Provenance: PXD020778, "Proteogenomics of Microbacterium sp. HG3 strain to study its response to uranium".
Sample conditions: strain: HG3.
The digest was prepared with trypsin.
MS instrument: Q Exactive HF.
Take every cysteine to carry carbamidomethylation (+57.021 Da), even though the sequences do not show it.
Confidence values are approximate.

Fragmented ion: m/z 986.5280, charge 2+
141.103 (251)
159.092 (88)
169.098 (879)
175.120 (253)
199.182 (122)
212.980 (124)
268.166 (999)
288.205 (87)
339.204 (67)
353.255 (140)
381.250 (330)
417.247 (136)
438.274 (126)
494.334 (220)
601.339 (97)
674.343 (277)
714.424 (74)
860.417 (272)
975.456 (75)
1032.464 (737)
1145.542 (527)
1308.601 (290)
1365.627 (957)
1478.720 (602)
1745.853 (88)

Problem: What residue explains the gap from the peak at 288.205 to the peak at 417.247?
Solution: Gap 129.042: glutamate (E), residue mass 129.043.

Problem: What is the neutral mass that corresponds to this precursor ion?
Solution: 1971.041 Da; that is (m/z − 1.00728) times 2.

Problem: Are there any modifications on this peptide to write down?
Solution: No, there is none to report.

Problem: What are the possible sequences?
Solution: LIPAVLGYLGDADAADEIR (0.99)

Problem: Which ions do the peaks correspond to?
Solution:
int PAV	268.166
y(13)	1365.627
int PA	169.098
y(10)	1032.464
y(14)	1478.720
y(11)	1145.542
int IPAV	381.250
y(12)	1308.601
y(6)	674.343
y(8)	860.417
y(1)	175.120
int PA-CO	141.103
b(5)	494.334
y(3)	417.247
int PAVLG	438.274
a(2)	199.182
int PAVLGY	601.339
y(17)	1745.853
y(2)	288.205
y(9)	975.456

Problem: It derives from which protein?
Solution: Siderophore-interacting protein (PWF71_01910, A0AAJ5VC26, Microbacterium maritypicum), residues 227 to 245; number of other genes with the same peptide: 1.

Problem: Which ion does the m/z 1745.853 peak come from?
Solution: You are looking at y(17) at m/z 1745.853, which corresponds to the last 17 residues (PAVLGYLGDADAADEIR), charge 1+.